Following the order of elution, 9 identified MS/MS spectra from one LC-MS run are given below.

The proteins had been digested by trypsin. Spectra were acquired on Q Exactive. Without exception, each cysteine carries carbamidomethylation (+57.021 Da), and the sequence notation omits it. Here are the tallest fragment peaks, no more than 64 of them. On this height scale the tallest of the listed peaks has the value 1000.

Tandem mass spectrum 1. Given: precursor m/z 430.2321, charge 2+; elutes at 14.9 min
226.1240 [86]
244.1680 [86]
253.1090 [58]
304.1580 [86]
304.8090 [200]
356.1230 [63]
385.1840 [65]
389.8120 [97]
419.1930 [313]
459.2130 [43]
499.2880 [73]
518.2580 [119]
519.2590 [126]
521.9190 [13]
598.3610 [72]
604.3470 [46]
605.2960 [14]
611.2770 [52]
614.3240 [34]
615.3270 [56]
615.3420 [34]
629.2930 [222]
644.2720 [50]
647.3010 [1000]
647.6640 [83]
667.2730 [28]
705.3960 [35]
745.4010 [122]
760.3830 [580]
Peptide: VLEVDER [98%]
Elemental formula: C36H62N10O14
Monoisotopic mass: 858.4447 Da
Precursor neutral mass: 858.450 Da
Peak identities: 304.1580 y2, 419.1930 y3, 518.2580 y4, 629.2930 y5-H2O, 647.3010 y5, 760.3830 y6

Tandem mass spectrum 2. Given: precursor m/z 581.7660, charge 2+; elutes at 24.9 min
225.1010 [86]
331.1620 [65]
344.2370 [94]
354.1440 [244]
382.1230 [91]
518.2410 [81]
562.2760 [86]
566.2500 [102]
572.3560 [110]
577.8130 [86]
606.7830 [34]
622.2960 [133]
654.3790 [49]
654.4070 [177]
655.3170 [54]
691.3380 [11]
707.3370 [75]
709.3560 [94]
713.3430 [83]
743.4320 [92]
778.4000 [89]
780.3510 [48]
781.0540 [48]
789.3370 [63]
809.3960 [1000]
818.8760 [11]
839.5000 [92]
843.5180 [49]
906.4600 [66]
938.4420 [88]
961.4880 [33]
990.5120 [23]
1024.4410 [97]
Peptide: SHEPGFFDAR [90%]
Elemental formula: C52H71N15O16
Monoisotopic mass: 1161.5203 Da
Protein match: Guanylate kinase 1 (CHLRE_08g377350v5, A0A2K3DHS7)
Precursor neutral mass: 1161.517 Da
Peak identities: 225.1010 b2, 354.1440 b3, 655.3170 y5, 809.3960 y7, 938.4420 y8

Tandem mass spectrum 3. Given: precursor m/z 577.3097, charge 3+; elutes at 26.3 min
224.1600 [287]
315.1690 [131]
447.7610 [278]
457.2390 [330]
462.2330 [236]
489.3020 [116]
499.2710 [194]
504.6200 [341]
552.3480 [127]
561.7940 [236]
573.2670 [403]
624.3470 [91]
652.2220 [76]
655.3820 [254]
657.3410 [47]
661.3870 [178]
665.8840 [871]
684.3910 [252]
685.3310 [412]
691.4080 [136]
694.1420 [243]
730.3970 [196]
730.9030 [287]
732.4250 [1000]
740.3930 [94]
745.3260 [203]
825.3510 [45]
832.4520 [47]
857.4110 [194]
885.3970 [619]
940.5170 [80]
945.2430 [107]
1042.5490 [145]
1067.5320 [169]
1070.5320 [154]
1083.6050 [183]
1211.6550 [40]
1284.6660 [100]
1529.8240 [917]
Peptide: AEAEAARGELAATVAATK [90%]
Elemental formula: C72H124N22O27
Monoisotopic mass: 1728.9006 Da
Protein match: Uncharacterized protein (CHLRE_18g749797v5, A0A2K3CNK3)
Precursor neutral mass: 1728.907 Da
Peak identities: 489.3020 y5, 661.3870 y7, 732.4250 y8, 857.4110 a9, 885.3970 b9, 1529.8240 y16

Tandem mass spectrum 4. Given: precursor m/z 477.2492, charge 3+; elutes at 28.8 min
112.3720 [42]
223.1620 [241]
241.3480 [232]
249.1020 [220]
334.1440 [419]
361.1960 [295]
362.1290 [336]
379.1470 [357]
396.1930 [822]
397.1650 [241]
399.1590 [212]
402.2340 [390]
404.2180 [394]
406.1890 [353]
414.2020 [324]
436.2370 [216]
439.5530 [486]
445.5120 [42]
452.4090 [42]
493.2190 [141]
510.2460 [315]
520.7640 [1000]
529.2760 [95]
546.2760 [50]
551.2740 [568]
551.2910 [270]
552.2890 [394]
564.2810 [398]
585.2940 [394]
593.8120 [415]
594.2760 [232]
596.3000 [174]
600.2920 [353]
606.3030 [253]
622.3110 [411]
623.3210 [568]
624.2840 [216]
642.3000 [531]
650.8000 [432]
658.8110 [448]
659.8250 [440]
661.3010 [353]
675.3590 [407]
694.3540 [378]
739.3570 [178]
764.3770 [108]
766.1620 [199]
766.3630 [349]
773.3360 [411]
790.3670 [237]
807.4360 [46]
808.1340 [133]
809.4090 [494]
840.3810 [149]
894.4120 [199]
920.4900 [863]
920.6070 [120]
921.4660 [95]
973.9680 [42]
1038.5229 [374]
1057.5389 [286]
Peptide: IMQHLNAAFEGAK [95%]
Elemental formula: C63H100N18O18S
Monoisotopic mass: 1428.7184 Da
Protein match: 2-oxoglutarate dehydrogenase, mitochondrial (CHLRE_12g537200v5, A0A2K3D581)
Precursor neutral mass: 1428.726 Da
Peak identities: 396.1930 b7-NH3++, 397.1650 int(MQH), 404.2180 y4, 439.5530 y12+++, 493.2190 b4-NH3, 510.2460 b4, 520.7640 y10-NH3++, 529.2760 y10++, 551.2740 y5, 606.3030 b5-NH3, 622.3110 y6, 623.3210 b5, 675.3590 y7-H2O, 790.3670 y8-NH3, 920.4900 y9, 1057.5389 y10

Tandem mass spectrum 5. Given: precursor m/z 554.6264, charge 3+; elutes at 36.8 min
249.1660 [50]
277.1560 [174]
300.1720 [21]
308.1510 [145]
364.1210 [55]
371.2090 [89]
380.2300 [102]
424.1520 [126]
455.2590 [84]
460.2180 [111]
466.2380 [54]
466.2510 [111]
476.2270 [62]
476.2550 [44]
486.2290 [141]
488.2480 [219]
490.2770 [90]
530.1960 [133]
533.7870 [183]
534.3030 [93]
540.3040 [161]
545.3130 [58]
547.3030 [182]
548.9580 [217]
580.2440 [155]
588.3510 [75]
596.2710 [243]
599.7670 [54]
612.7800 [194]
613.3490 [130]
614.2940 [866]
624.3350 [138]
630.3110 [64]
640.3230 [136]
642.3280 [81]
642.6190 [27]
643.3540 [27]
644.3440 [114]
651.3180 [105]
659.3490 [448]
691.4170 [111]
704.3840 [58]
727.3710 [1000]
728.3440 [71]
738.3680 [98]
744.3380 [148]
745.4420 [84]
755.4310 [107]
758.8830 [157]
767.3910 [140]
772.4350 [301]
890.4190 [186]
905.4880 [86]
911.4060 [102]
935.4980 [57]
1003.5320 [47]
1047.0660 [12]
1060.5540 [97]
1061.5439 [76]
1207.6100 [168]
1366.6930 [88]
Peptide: KAPSAFGLYLQDHSK [99%]
Elemental formula: C76H116N20O22
Monoisotopic mass: 1660.8573 Da
Protein match: HMG box domain-containing protein (CHLRE_17g702650v5, A0A2K3CP12)
Precursor neutral mass: 1660.857 Da
Peak identities: 277.1560 int(LY), 371.2090 y3, 455.2590 b5, 460.2180 int(PSAFG), 486.2290 y4, 488.2480 y13+++, 548.9580 prec-NH3+++, 596.2710 y5-H2O, 614.2940 y5, 642.3280 b7-NH3, 659.3490 b7, 727.3710 y6, 758.8830 y14-NH3++, 767.3910 y14++, 772.4350 b8, 890.4190 y7, 935.4980 b9, 1003.5320 y8, 1060.5540 y9, 1207.6100 y10

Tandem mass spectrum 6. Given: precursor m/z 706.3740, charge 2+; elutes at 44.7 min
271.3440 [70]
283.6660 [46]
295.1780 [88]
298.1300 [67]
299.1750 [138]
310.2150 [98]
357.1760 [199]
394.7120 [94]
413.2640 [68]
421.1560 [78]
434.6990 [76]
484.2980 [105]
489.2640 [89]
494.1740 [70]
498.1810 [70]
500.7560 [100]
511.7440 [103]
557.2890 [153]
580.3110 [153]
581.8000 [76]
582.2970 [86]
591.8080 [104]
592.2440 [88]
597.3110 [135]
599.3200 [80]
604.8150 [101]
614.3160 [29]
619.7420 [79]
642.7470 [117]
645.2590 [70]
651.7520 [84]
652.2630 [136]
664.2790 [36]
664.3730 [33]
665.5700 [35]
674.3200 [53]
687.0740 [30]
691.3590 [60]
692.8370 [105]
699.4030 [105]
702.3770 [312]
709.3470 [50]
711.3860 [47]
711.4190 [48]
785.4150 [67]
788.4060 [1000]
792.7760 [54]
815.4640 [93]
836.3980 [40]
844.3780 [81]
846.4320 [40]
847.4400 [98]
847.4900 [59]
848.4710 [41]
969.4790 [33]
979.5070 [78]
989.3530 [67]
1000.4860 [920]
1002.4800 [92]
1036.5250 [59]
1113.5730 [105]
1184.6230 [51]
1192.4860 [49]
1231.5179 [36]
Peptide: ANIIPDPSMAQVR [90%]
Elemental formula: C60H102N18O19S
Monoisotopic mass: 1410.7289 Da
Protein match: ATPase AAA-type core domain-containing protein (CHLRE_07g325762v5, A0A2K3DJI6)
Precursor neutral mass: 1410.733 Da
Peak identities: 299.1750 b3, 394.7120 y7++, 500.7560 y9++, 557.2890 y10++, 604.8150 y11-H2O++, 674.3200 y6-NH3, 691.3590 y6, 788.4060 y7, 1000.4860 y9, 1113.5730 y10

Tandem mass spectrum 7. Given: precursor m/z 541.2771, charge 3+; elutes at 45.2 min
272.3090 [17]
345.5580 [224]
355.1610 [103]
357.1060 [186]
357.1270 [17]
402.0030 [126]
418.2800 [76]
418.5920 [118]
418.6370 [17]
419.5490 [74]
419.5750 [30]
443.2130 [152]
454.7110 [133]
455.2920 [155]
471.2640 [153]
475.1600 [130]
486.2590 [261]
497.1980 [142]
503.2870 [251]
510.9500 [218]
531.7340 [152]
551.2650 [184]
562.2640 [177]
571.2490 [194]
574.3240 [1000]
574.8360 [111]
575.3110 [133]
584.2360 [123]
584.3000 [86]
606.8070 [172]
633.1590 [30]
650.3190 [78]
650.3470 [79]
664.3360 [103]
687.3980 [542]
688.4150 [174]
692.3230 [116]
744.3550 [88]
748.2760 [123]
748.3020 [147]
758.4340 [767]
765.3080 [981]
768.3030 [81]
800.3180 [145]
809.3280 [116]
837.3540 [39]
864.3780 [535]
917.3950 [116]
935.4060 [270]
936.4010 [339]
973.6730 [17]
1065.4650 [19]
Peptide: DGDADKYVALALNEK [90%]
Elemental formula: C70H112N18O26
Monoisotopic mass: 1620.7995 Da
Protein match: Glycine cleavage system P protein (CHLRE_12g534800v5, A8IVM9)
Precursor neutral mass: 1620.809 Da
Peak identities: 486.2590 y4-NH3, 503.2870 y4, 551.2650 b11-H2O++, 574.3240 y5, 574.8360 y10++, 584.2360 b6-H2O, 687.3980 y6, 748.2760 b7-NH3, 758.4340 y7, 765.3080 b7, 864.3780 b8, 917.3950 b9-H2O, 935.4060 b9

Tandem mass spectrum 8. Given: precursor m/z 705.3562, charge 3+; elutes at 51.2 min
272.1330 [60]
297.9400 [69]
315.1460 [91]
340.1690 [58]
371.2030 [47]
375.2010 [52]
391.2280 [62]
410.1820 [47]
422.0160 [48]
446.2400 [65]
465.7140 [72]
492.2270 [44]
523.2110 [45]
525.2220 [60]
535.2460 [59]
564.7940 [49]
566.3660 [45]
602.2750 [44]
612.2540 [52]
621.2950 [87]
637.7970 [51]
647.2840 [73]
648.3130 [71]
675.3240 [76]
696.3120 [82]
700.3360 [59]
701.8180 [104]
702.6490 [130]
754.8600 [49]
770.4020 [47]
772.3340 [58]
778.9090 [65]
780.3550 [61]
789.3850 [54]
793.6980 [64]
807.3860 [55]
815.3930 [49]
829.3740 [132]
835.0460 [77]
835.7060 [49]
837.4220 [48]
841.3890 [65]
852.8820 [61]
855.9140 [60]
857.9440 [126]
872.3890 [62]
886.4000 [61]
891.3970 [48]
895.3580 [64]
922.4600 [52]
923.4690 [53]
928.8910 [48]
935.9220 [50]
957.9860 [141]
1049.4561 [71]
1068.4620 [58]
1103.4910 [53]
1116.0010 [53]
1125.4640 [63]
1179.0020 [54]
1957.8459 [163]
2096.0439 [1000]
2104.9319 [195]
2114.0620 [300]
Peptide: QAAESAAEALRAEVAAEAAER [90%]
Elemental formula: C86H144N28O34
Monoisotopic mass: 2113.0400 Da
Protein match: Uncharacterized protein (CHLRE_18g749797v5, A0A2K3CNK3)
Precursor neutral mass: 2113.047 Da
Peak identities: 375.2010 y3, 446.2400 y4, 700.3360 y7-NH3, 770.4020 b16++, 778.9090 y15++, 829.3740 b9, 857.9440 y17++, 922.4600 y18++, 957.9860 y19++, 2114.0620 prec

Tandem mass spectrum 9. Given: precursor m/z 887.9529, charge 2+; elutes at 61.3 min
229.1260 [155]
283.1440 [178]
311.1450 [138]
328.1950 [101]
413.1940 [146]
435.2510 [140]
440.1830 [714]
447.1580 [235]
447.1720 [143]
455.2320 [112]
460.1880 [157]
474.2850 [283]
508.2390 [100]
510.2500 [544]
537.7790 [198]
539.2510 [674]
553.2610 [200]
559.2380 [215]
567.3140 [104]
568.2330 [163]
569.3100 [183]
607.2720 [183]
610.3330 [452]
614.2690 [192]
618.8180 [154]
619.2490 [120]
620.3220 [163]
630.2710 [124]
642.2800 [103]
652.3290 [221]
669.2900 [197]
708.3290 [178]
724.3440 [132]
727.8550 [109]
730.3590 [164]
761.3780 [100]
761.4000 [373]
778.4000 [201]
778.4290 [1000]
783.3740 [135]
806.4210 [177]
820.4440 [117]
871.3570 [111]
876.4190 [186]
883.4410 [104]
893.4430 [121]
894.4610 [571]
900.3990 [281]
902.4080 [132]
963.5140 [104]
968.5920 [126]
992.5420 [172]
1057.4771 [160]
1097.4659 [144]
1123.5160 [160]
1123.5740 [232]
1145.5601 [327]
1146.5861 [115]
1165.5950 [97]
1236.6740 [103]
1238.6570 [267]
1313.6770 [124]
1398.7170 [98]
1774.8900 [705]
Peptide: YFEVIMVDPAHNAIR [99%]
Elemental formula: C81H123N21O22S
Monoisotopic mass: 1773.8872 Da
Protein match: Ribosomal protein L15 (CHLRE_02g091100v5, A0A2K3E189)
Precursor neutral mass: 1773.891 Da
Peak identities: 283.1440 a2, 311.1450 b2, 440.1830 b3, 539.2510 b4, 610.3330 y5, 618.8180 y11++, 652.3290 b5, 761.4000 y7-NH3, 778.4290 y7, 783.3740 b6, 806.4210 y14++, 876.4190 y8-NH3, 893.4430 y8, 992.5420 y9, 1123.5740 y10, 1236.6740 y11, 1774.8900 prec